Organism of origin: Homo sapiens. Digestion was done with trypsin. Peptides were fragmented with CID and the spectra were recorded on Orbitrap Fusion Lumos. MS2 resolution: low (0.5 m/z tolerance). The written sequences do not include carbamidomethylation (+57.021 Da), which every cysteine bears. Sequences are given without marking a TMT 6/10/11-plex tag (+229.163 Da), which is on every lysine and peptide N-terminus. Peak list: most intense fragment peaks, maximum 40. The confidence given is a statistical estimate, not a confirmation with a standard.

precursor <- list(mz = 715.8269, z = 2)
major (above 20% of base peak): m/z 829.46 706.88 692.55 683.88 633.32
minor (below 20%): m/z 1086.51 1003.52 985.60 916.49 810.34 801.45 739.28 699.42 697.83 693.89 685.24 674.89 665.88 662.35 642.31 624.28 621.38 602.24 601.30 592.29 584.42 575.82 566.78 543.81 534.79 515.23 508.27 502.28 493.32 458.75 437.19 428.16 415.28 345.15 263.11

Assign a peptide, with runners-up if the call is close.
* DYLAHSSM[+15.9949]DF	very high, 99%

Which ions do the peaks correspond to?
428.16 y3+ | 515.23 y4+ | 739.28 y6+ | 810.34 y7+ | 1086.51 y9+ | 543.81 y9++ | 345.15 b1+ | 508.27 b2+ | 621.38 b3+ | 692.55 b4+ | 829.46 b5+ | 916.49 b6+ | 1003.52 b7+ | 575.82 b8++ | 633.32 b9++ | 263.11 y2-H2O+ | 534.79 y9-H2O++ | 985.60 b7-H2O+ | 801.45 a5+ | 706.88 parent-H2O++

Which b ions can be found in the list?
b1, b2, b3, b4, b5, b6, b7, b8 and b9.

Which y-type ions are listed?
y3, y4, y6, y7 and y9.

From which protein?
Probable ATP-dependent RNA helicase DDX41 (DDX41, Q9UJV9), residues 613 to 622.

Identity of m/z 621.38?
The annotation at m/z 621.38 is b3+, which stands for the first 3 residues (DYL), charge 1+.